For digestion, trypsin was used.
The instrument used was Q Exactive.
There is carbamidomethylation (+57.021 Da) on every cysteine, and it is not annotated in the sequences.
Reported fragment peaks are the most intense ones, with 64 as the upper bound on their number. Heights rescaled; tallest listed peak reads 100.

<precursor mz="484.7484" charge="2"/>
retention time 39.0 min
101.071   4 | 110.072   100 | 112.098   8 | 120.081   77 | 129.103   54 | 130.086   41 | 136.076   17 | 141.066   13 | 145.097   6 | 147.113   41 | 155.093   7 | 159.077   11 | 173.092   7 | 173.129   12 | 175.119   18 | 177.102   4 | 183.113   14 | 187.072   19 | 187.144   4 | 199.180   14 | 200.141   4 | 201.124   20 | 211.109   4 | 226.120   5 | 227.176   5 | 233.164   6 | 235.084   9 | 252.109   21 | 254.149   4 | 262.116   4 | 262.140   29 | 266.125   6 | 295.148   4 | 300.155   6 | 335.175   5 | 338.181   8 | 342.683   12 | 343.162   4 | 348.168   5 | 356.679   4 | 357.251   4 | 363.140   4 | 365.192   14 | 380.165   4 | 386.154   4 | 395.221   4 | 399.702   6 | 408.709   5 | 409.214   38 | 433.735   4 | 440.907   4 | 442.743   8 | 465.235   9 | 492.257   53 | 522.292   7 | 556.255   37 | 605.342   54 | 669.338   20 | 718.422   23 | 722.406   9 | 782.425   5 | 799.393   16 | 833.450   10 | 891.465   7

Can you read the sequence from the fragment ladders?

The 2+ precursor at m/z 484.7484 corresponds to a neutral mass of 967.482 Da.

y ions, from the C-terminus, starting at water plus a proton (19.018):
y1 175.119: +156.101 = R
y2 338.181: +163.062 = Y
y3 409.214: +71.033 = A
y4 556.255: +147.041 = M(+15.99)
y5 669.338: +113.083 = L/I
y6 782.425: +113.087 = L/I
Delta (MH+ - last y): 186.06 = maybe W, or A + D, or E + G; order not shown

We read the b series from the N-terminus, starting from a proton (1.007):
b(n) 187.072: +186.065 = maybe W, or A + D, or E + G; order not shown
b(n) 300.155: +113.083 = L/I

Reading, N- to C-terminus: [gap 186.065]LLM[+15.9949]AYR (unresolved stretches are given as masses). L = Leu or Ile.

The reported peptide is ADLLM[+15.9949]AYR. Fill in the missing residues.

186.065: AD, 186.064 by calculation
Whole peptide: calculated 967.480 Da, measured 967.482.

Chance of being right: 0.99
Assigned peaks: [(136.076, "immonium Y"), (159.077, "a2"), (175.119, "y1"), (187.072, "b2"), (300.155, "b3"), (335.175, "y5++"), (338.181, "y2"), (409.214, "y3"), (492.257, "y4-CH4SO"), (556.255, "y4"), (605.342, "y5-CH4SO"), (669.338, "y5"), (718.422, "y6-CH4SO"), (782.425, "y6"), (833.450, "y7-CH4SO")]